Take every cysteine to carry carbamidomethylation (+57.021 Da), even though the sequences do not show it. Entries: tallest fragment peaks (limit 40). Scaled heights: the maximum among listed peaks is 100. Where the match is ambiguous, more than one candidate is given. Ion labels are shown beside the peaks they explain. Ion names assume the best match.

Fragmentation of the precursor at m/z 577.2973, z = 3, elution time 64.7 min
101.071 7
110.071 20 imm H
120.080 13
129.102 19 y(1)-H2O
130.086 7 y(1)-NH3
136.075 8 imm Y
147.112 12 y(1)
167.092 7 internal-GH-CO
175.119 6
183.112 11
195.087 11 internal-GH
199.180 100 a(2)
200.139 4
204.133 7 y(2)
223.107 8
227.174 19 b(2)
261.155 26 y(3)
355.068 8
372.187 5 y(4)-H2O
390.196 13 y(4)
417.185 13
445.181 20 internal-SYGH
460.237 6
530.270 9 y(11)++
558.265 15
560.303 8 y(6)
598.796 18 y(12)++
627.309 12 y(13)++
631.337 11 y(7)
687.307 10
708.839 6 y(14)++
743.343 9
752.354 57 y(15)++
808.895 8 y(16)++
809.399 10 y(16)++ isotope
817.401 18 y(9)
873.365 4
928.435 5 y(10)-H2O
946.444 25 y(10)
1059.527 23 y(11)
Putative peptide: LISYGHLEGEAGLEGGK - 0.99
Modified residues: none
Elemental formula: C76H120N20O26
Calculated mass: 1728.8683 Da
Error: +1.0 ppm
Explained intensity: 81%
Cleavages seen: 14 of 16
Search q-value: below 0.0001
Order taken from the database: G9-E10, G12-L13

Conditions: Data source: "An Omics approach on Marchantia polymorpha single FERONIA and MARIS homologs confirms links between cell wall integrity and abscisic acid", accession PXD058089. The sample comes from Marchantia polymorpha. Sample conditions: run type: fraction series; material: thallus with rhizoids; pooled conditions: Tak-1, Tak-2, Mpfer-1, Mpmri-1; extract: strong cation exchange fractionation; fraction: SCX fraction 8. Proteins were digested with trypsin. Fragment spectra were generated by HCD and measured on Q Exactive Plus.